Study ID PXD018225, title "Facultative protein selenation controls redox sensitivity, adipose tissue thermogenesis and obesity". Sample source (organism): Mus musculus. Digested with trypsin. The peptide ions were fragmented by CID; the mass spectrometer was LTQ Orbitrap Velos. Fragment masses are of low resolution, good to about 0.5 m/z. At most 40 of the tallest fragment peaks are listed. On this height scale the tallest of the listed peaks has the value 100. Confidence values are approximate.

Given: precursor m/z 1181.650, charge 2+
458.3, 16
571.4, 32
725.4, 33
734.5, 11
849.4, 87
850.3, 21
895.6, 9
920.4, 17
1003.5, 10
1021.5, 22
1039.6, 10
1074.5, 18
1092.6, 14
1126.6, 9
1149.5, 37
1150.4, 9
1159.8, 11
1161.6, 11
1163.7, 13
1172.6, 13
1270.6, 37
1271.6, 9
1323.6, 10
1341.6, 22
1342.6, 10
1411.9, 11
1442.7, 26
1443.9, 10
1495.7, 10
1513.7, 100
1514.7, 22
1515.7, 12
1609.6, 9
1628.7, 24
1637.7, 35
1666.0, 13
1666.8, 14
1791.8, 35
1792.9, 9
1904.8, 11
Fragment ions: 725.4: y6, 895.6: y8, 1039.6: y10, 1126.6: y11, 1270.6: y13, 1341.6: y14, 1442.7: y15, 1513.7: y16, 1628.7: y17, 1791.8: y18, 1904.8: y19, 458.3: b2, 571.4: b3, 734.5: b4, 849.4: b5, 920.4: b6, 1021.5: b7, 1092.6: b8, 1323.6: b11, 1637.7: b15, 1495.7: y16-H2O, 1003.5: b7-H2O, 1074.5: b8-H2O, 1161.6: b9-H2O, 1172.6: p-H2O++, 850.3: b5 isotope, 1271.6: y13 isotope, 1342.6: y14 isotope, 1443.9: y15 isotope, 1514.7: y16 isotope, 1792.9: y18 isotope
Putative peptide: (tmt)-DLIYDATASGSGSGLPLLVQR
Confidence: high, 99%
Intensity explained: 84%
Cleavages seen: 11 of 20
Source protein: Activin receptor type-1C (Acvr1c, Q8K348)
Location: 169-189
Protein's organism: Mus musculus
Neutral mass: 2361.285 Da